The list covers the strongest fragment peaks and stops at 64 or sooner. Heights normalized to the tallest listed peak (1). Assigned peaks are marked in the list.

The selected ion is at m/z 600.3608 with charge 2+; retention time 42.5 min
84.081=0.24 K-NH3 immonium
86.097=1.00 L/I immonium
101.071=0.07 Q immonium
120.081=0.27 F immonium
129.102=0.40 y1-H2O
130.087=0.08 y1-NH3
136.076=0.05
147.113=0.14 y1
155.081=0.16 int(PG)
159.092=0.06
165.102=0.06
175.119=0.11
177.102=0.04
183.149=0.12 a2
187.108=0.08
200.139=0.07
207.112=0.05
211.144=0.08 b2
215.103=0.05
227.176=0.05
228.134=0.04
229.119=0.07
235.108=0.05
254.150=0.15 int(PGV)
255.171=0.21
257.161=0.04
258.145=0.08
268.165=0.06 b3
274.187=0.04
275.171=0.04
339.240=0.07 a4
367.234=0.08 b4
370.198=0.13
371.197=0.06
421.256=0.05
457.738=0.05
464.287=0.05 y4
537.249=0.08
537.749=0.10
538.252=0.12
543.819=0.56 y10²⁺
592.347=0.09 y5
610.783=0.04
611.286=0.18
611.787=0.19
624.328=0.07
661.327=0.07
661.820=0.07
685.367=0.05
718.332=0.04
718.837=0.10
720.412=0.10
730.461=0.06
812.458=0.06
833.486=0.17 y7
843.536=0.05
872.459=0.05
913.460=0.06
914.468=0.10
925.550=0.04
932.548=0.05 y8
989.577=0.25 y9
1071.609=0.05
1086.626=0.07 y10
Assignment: LPGVLQQFGLK
Confidence in the match: firm
Not ruled out: none
Modified residues: none
Error: -0.3 ppm
Explained intensity: 57%
Backbone bonds with an ion: 7 of 10
Organism: Homo sapiens
Observed mass: 1198.707 Da

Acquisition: Origin (species): Homo sapiens. The sample: run type: fraction series; strain: MHCC97H; material: cells; health: hepatocellular carcinoma; method: Q Exactive, data-dependent LC-MS/MS; fraction: fraction 20. Ions fragmented via HCD.